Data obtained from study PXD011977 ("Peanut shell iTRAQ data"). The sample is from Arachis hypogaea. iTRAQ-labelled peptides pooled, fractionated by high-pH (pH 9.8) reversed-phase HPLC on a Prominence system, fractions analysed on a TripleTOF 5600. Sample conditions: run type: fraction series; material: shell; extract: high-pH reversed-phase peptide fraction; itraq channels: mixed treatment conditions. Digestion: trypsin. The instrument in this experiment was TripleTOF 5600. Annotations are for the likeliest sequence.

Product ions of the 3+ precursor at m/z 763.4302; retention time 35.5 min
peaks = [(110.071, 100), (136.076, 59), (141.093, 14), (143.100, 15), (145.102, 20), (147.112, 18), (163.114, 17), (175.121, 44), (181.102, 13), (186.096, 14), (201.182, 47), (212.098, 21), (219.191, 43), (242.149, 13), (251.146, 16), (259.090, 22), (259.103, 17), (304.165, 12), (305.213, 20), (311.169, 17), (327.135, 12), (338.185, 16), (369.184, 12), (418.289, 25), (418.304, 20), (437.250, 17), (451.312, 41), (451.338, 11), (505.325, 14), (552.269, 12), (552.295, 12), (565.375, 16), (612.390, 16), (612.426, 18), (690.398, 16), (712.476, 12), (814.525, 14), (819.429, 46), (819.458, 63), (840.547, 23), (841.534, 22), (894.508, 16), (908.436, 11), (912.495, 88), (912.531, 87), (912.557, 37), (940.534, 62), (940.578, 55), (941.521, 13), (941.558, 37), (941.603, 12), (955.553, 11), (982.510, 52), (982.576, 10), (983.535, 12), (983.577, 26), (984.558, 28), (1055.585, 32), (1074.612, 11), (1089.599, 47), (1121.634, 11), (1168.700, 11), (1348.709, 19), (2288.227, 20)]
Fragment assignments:
451.312	y1
894.508	y5
418.289	b1
505.325	b2
690.398	b4
819.458	b5
982.510	b6
819.429	y12-H2O++
2288.227	parent
136.076	imm. Y
Suggested sequence: [iTRAQ8plex]-LSQGEYIAVESIENK[iTRAQ8plex], 90%
Molecular formula: C87[13C]14H166N24[15N]2O33
Monoisotopic mass: 2287.2521 Da
Precursor mass error: +7.3 ppm
Share of listed intensity explained: 21%
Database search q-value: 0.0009
Measured neutral mass: 2287.269 Da
Order not fixed by the main ion series: Q3-G4, I7-E10, S11-N14